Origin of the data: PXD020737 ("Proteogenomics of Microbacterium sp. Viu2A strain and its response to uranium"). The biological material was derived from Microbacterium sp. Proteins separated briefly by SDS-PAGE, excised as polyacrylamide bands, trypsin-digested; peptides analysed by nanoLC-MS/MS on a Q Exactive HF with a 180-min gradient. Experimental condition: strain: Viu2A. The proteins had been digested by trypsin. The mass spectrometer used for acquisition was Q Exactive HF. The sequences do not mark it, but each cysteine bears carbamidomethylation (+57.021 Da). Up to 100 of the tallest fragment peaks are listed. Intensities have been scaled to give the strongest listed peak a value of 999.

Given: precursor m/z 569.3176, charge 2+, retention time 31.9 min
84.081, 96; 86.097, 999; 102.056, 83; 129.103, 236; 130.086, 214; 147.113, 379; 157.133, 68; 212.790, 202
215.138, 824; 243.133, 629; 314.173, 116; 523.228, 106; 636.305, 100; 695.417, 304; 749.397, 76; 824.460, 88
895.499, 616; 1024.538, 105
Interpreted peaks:
86.097  L/I immonium
215.138  a2
243.133  b2
895.499  y8
147.113  y1
695.417  y6
129.103  y1-H2O
130.086  y1-NH3
314.173  b3
1024.538  y9
84.081  K-NH3 immonium
824.460  y7
102.056  E immonium
Proposed peptides:
1) LEAEGHQILK (99%)
Modifications: none | Elemental formula: C50H84N14O16 | Calculated monoisotopic mass: 1136.6190 Da | Error: +1.5 ppm | Backbone bonds with an ion: 5 of 9 | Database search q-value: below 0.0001 | Neutral mass: 1136.621 Da | Residues whose order the peaks leave open: G5-L9